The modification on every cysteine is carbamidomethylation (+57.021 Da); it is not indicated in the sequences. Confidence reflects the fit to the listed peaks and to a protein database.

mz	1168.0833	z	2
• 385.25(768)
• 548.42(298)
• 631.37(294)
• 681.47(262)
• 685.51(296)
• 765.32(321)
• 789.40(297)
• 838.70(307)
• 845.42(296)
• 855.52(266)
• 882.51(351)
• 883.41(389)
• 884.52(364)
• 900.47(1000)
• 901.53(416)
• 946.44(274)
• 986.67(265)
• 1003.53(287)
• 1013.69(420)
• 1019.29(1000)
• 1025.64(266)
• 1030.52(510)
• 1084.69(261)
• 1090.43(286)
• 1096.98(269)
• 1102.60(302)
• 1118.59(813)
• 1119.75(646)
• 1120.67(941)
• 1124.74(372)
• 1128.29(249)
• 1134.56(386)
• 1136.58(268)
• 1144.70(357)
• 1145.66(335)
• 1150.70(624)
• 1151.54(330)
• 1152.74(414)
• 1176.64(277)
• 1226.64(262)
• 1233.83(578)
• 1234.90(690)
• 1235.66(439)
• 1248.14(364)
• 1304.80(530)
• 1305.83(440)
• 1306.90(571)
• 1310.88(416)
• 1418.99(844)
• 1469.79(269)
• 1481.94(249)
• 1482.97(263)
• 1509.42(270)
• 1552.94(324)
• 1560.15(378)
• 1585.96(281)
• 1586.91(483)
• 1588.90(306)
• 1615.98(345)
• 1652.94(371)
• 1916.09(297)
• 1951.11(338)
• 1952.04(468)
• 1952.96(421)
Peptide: no confident match
Observed mass: 2334.152 Da

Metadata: The sample was prepared from Cutibacterium granulosum DSM 20700. The proteins underwent trypsin digestion. Instrument used: Orbitrap Fusion Lumos. Fragmentation used: CID. MS2 resolution: low (0.5 m/z tolerance).